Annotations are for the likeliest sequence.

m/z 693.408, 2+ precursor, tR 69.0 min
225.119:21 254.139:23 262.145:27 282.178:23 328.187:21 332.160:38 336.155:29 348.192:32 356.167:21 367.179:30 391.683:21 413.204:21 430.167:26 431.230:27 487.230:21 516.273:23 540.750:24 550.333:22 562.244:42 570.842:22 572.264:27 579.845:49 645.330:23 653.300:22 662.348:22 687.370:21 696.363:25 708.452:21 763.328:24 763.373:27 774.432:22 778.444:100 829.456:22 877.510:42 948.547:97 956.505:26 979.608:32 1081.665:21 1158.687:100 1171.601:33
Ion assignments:
ion	m/z
y4	550.33
y6 +VE	778.44
y7 +V	877.51
y8 +A	948.55
y10 +PL	1158.69
y10^2	579.85
y5-NH3	662.35
y10-H2O^2	570.84
int. PLA	282.18
int. VVE	328.19
Rank 1: LNPLAVVEVLYR
Probability correct: 90%
Modifications: none
Matched intensity: 39%
Bonds covered: 5 of 11
Measured neutral mass: 1384.801 Da
Residues the ladder does not order: L1-N2, P3-L4, V7-E8, V9-R12

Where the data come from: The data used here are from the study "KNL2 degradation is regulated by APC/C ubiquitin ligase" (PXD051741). Sampled organism(s): Arabidopsis thaliana. Recorded for this sample: extract: IgG bead affinity purification, in-gel tryptic digest. Cleaved with trypsin. What were the spectra measured on? maXis.